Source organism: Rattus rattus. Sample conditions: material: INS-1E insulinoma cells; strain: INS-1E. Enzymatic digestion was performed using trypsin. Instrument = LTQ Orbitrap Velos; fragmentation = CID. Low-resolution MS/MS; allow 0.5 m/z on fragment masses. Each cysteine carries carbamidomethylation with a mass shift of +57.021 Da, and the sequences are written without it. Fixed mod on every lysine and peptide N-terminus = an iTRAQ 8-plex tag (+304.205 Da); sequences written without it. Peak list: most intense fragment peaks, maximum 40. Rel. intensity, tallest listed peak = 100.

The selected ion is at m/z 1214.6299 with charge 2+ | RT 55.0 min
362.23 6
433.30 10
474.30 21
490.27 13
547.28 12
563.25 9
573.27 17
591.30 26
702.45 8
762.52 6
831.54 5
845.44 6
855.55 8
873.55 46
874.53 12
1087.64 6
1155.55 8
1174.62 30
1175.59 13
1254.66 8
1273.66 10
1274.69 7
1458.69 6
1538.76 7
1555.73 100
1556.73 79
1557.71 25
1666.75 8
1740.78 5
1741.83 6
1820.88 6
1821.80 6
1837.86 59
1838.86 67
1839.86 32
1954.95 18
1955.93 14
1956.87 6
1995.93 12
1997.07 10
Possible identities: {"GAGTPGQPGQVSQQELDTVVR": "90%"}
Mods: only the fixed ones; Molecular formula: C95[13C]7H170N31[15N]O36; Error: -8.6 ppm; Intensity explained: 89%; Bonds covered: 13 of 20; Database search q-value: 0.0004; Protein match: Protein ERGIC-53 (Lman1, Q62902); Location: 382-402; Measured neutral mass: 2427.245 Da
What each peak is: 1555.73 = y14; 1556.73 = y14+i; 1838.86 = y17+i; 1837.86 = y17; 873.55 = b7; 1174.62 = y10; 591.30 = b4; 474.30 = y4; 1954.95 = b17; 573.27 = b4-H2O; 1955.93 = b17+i; 1175.59 = y10+i; 490.27 = b3; 874.53 = b7+i; 1995.93 = y19; 433.30 = b2; 1997.07 = y19+i; 1273.66 = y11; 563.25 = a4; 1155.55 = b10; 855.55 = b7-H2O; 1666.75 = y15-NH3; 1254.66 = b11; 702.45 = y6; 1538.76 = y14-NH3; 1274.69 = y11+i; 1820.88 = y17-NH3; 1087.64 = y9; 362.23 = b1; 1821.80 = y17-NH3+i; 1458.69 = y13; 1741.83 = y16+i; 845.44 = a7; 831.54 = y7; 1740.78 = y16